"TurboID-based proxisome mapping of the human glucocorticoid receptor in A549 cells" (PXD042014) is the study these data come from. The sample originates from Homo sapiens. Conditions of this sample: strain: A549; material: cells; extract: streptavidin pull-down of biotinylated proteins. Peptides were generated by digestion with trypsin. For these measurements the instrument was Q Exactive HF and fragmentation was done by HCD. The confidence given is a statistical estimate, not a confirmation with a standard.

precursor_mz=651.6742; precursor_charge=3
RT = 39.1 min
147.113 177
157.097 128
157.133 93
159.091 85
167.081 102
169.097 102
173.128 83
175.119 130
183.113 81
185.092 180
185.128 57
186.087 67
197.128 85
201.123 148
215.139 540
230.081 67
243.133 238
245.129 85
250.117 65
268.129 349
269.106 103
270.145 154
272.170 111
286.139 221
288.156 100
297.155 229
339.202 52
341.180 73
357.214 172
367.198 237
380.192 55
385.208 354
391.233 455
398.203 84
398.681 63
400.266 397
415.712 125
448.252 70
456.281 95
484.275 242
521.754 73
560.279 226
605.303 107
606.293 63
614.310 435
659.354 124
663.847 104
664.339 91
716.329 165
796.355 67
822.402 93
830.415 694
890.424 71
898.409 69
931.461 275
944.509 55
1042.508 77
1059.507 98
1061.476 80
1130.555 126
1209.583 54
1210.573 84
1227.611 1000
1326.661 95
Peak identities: 175.119 -> y(1), 272.170 -> y(2), 400.266 -> y(3), 830.415 -> y(6), 415.712 -> y(6) 2+, 931.461 -> y(7), 1059.507 -> y(8), 1130.555 -> y(9), 1227.611 -> y(10), 614.310 -> y(10) 2+, 1326.661 -> y(11), 663.847 -> y(11) 2+, 243.133 -> b(2), 716.329 -> y(5)-NH3, 1042.508 -> y(8)-NH3, 521.754 -> y(8)-NH3 2+, 1209.583 -> y(10)-H2O, 1210.573 -> y(10)-NH3, 605.303 -> y(10)-H2O 2+, 215.139 -> a(2), 157.097 -> internal PS-CO, 167.081 -> internal PS-H2O, 169.097 -> internal PA, 173.128 -> internal TV-CO, 183.113 -> internal TV-H2O, 185.092 -> internal PS, 197.128 -> internal VP, 201.123 -> internal TV, 268.129 -> internal PST-H2O, 270.145 -> internal STV-H2O, 286.139 -> internal PST, 288.156 -> internal STV, 297.155 -> internal PAQ, 341.180 -> internal DKP, 385.208 -> internal PSTV, 398.203 -> internal PAQT, 484.275 -> internal PSTVV, 159.091 -> W immonium
Proposed peptide: IEPSTVVPAQTPW[Dioxidation]DKPR
Confidence in the match: 0.85
Competing matches: none
Chemical formula: C87H137N23O28; Monoisotopic mass: 1952.0003 Da; From protein: Presequence protease, mitochondrial (PITRM1, Q5JRX3); Organism: Homo sapiens; Stretches of unproven order: I1-E2, P3-V6, P12-D14